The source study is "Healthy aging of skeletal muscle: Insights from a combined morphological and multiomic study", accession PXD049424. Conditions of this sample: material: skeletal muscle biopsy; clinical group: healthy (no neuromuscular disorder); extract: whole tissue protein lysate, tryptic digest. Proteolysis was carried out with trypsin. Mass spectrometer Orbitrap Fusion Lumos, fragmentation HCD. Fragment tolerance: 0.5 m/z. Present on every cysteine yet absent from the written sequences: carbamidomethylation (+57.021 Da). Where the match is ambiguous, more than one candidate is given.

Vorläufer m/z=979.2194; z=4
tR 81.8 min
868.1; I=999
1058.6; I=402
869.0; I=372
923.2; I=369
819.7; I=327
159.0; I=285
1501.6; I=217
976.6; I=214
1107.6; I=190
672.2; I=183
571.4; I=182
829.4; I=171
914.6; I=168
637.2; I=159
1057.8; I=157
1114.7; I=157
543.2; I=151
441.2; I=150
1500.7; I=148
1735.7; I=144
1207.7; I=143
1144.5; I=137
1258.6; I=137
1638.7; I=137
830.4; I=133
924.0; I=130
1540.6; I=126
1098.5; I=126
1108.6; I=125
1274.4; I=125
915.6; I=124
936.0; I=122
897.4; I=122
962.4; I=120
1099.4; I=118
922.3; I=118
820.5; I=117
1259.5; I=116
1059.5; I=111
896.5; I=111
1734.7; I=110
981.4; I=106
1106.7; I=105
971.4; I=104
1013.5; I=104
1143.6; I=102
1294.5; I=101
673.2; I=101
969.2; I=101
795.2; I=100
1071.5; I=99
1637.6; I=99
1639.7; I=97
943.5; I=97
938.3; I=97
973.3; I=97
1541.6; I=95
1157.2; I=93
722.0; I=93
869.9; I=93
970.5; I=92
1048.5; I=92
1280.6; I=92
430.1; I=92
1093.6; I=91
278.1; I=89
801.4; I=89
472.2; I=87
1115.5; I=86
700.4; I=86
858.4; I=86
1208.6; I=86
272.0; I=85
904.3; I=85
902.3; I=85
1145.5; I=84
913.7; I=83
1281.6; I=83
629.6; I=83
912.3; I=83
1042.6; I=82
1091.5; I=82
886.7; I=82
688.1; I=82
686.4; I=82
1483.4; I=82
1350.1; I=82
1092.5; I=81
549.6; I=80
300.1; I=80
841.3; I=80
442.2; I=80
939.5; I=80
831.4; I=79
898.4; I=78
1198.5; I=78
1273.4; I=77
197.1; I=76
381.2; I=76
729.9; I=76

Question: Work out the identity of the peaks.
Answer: [(278.1, "y2"), (441.2, "y3"), (637.2, "y5"), (1042.6, "y8"), (1143.6, "y9"), (1280.6, "y10"), (1540.6, "y12"), (1637.6, "y13"), (819.7, "y13^2"), (1734.7, "y14"), (868.1, "y14^2"), (976.6, "y16^2"), (1114.7, "y18^2"), (1207.7, "y19^2"), (1115.5, "y27^3"), (472.2, "b4"), (571.4, "b5"), (700.4, "b6"), (829.4, "b7"), (1013.5, "b9"), (1144.5, "b10"), (1258.6, "b11"), (686.4, "b12^2"), (1500.7, "b13"), (1198.5, "y19-H2O^2"), (801.4, "a7"), (159.0, "W immonium"), (1145.5, "b10 13C"), (1259.5, "b11 13C"), (1281.6, "y10 13C"), (1541.6, "y12 13C"), (1735.7, "y14 13C")]

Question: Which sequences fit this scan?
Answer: KVLMVEEPSMNLEWLYGCPPPYHTFEEPVYMK
Assignment confidence: 0.98
Runners-up: nothing close